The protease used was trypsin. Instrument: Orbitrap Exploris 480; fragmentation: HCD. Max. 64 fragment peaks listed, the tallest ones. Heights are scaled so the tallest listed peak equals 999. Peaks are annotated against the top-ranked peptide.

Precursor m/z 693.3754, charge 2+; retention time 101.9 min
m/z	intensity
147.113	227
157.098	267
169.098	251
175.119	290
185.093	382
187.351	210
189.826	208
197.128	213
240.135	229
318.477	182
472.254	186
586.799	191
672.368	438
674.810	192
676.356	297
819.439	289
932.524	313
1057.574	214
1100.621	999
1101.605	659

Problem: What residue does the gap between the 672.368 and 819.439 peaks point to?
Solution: The distance between the peaks is 147.071, which fits the residue mass of phenylalanine (F), 147.068.

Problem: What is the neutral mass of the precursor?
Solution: The value is 1384.736 Da, the product of (m/z − 1.00728) and 2.

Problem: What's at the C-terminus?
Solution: It is arginine (R).

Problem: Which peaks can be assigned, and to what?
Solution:
175.12 → y1
472.25 → y4
672.37 → y6
819.44 → y7
932.52 → y8
1100.62 → y10
185.09 → b2
157.10 → a2
169.10 → internal PA

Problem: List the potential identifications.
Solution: SPTPALFSLPEAR
Estimated confidence: high, 99%

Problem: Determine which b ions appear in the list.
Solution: b2.

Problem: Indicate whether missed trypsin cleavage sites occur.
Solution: No.

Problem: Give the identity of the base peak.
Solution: The peak at m/z 1100.621 comes from y10, that is, the last 10 residues (PALFSLPEAR), charge 1+.

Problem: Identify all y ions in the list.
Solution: y1, y4, y6, y7, y8 and y10.